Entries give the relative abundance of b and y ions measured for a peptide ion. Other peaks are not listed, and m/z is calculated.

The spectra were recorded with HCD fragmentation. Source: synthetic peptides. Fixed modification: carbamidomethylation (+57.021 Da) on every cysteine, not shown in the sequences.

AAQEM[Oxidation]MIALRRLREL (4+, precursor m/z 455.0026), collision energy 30
  (132.102, 0.872) "y(1)"
  (143.081, 0.641) "b(2)"
  (417.246, 0.080) "y(3)"
  (424.264, 0.105) "y(10)+++"
  (473.276, 0.177) "y(11)+++"
  (513.830, 0.054) "y(8)++"
  (516.290, 0.566) "y(12)+++"
  (558.976, 1.000) "y(13)+++"
  (582.655, 0.649) "y(14)+++"
  (635.892, 0.075) "y(10)++"
  (709.410, 0.090) "y(11)++"
  (773.931, 0.046) "y(12)++"

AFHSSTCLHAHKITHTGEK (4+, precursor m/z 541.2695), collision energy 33
  (147.113, 0.693) "y(1)"
  (286.145, 0.202) "y(5)++"
  (333.177, 0.239) "y(3)"
  (336.669, 0.300) "y(6)++"
  (356.172, 0.611) "b(3)"
  (393.211, 0.283) "y(7)++"
  (434.225, 0.872) "y(4)"
  (521.232, 0.206) "b(9)++"
  (556.751, 0.208) "b(10)++"
  (561.307, 0.630) "y(10)++"
  (571.283, 0.577) "y(5)"
  (573.958, 0.312) "y(15)+++"
  (602.969, 0.825) "y(16)+++"
  (629.836, 0.688) "y(11)++"
  (648.655, 1.000) "y(17)+++"
  (672.331, 0.975) "y(6)"
  (766.394, 0.415) "y(13)++"
  (785.415, 0.512) "y(7)"
  (816.917, 0.529) "y(14)++"
  (860.433, 0.297) "y(15)++"
  (903.949, 0.229) "y(16)++"
  (913.510, 0.278) "y(8)"

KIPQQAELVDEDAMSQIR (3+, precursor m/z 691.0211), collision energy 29
  (175.119, 1.000) "y(1)"
  (242.186, 0.275) "b(2)"
  (288.203, 0.302) "y(2)"
  (398.222, 0.103) "b(7)++"
  (416.262, 0.124) "y(3)"
  (454.764, 0.168) "b(8)++"
  (503.294, 0.491) "y(4)"
  (634.334, 0.592) "y(5)"
  (705.371, 0.561) "y(6)"
  (795.436, 0.342) "b(7)"
  (820.398, 0.462) "y(7)"
  (908.520, 0.384) "b(8)"
  (915.439, 0.155) "y(16)++"
  (949.441, 0.190) "y(8)"
  (971.981, 0.285) "y(17)++"
  (1064.468, 0.418) "y(9)"

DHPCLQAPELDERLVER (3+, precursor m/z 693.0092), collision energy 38
  (175.119, 0.370) "y(1)"
  (202.119, 0.015) "y(3)++"
  (253.093, 1.000) "b(2)"
  (304.162, 0.051) "y(2)"
  (336.711, 0.056) "y(5)++"
  (401.233, 0.354) "y(6)++"
  (403.230, 0.040) "y(3)"
  (510.177, 0.029) "b(4)"
  (515.288, 0.077) "y(8)++"
  (516.314, 0.095) "y(4)"
  (623.261, 0.024) "b(5)"
  (628.336, 0.154) "y(10)++"
  (663.854, 0.143) "y(11)++"
  (672.415, 0.030) "y(5)"
  (727.884, 0.083) "y(12)++"
  (784.426, 0.224) "y(13)++"
  (801.458, 0.133) "y(6)"
  (822.356, 0.023) "b(7)"
  (864.441, 0.163) "y(14)++"
  (912.967, 0.384) "y(15)++"
  (1255.664, 0.046) "y(10)"
  (1454.760, 0.016) "y(12)"

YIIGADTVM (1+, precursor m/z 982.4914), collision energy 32
  (150.058, 0.039) "y(1)"
  (249.127, 0.099) "y(2)"
  (277.155, 1.000) "b(2)"
  (350.174, 0.029) "y(3)"
  (390.239, 0.174) "b(3)"
  (447.260, 0.157) "b(4)"
  (518.297, 0.142) "b(5)"
  (633.324, 0.114) "b(6)"
  (706.344, 0.116) "y(7)"
  (734.372, 0.178) "b(7)"
  (833.440, 0.026) "b(8)"

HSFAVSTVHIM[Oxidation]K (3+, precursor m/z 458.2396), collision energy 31
  (147.113, 0.971) "y(1)"
  (225.098, 0.487) "b(2)"
  (272.649, 0.297) "y(4)++"
  (294.148, 0.304) "y(2)"
  (372.167, 0.214) "b(3)"
  (407.232, 0.402) "y(3)"
  (415.214, 0.114) "b(8)++"
  (416.223, 0.231) "y(7)++"
  (443.204, 1.000) "b(4)"
  (483.743, 0.341) "b(9)++"
  (501.276, 0.141) "y(9)++"
  (540.285, 0.182) "b(10)++"
  (542.272, 0.561) "b(5)"
  (544.291, 0.797) "y(4)"
  (613.803, 0.138) "b(11)++"
  (629.304, 0.234) "b(6)"
  (730.352, 0.183) "b(7)"
  (744.407, 0.255) "y(6)"
  (831.439, 0.458) "y(7)"

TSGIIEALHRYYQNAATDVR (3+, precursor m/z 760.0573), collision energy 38
  (175.119, 1.000) "y(1)"
  (189.087, 0.100) "b(2)"
  (246.108, 0.307) "b(3)"
  (274.187, 0.844) "y(2)"
  (359.193, 0.077) "b(4)"
  (389.214, 0.060) "y(3)"
  (490.262, 0.092) "y(4)"
  (561.299, 0.054) "y(5)"
  (632.336, 0.065) "y(6)"
  (746.379, 0.104) "y(7)"
  (747.366, 0.284) "y(12)++"
  (803.908, 0.082) "y(13)++"
  (839.426, 0.450) "y(14)++"
  (874.438, 0.058) "y(8)"
  (903.948, 0.500) "y(15)++"
  (960.490, 0.539) "y(16)++"
  (1037.501, 0.064) "y(9)"
  (1045.542, 0.198) "y(18)++"

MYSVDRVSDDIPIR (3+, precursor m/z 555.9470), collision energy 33
  (175.119, 0.076) "y(1)"
  (193.132, 0.013) "y(3)++"
  (288.203, 0.007) "y(2)"
  (295.111, 0.056) "b(2)"
  (376.673, 0.001) "b(6)++"
  (382.143, 0.016) "b(3)"
  (385.256, 0.102) "y(3)"
  (498.340, 0.206) "y(4)"
  (535.801, 0.091) "y(9)++"
  (593.315, 0.059) "y(10)++"
  (613.367, 0.076) "y(5)"
  (642.849, 0.094) "y(11)++"
  (686.365, 1.000) "y(12)++"
  (728.394, 0.014) "y(6)"
  (752.340, 0.004) "b(6)"
  (767.897, 0.445) "y(13)++"
  (815.426, 0.029) "y(7)"
  (851.408, 0.002) "b(7)"
  (914.494, 0.017) "y(8)"
  (1168.494, 0.016) "b(10)"
  (1281.578, 0.001) "b(11)"

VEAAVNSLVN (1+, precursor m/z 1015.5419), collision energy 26
  (229.118, 0.103) "b(2)"
  (300.155, 0.304) "b(3)"
  (371.193, 1.000) "b(4)"
  (470.261, 0.657) "b(5)"
  (546.288, 0.139) "y(5)"
  (584.304, 0.268) "b(6)"
  (645.357, 0.085) "y(6)"
  (671.336, 0.452) "b(7)"
  (784.420, 0.824) "b(8)"
  (883.488, 0.315) "b(9)"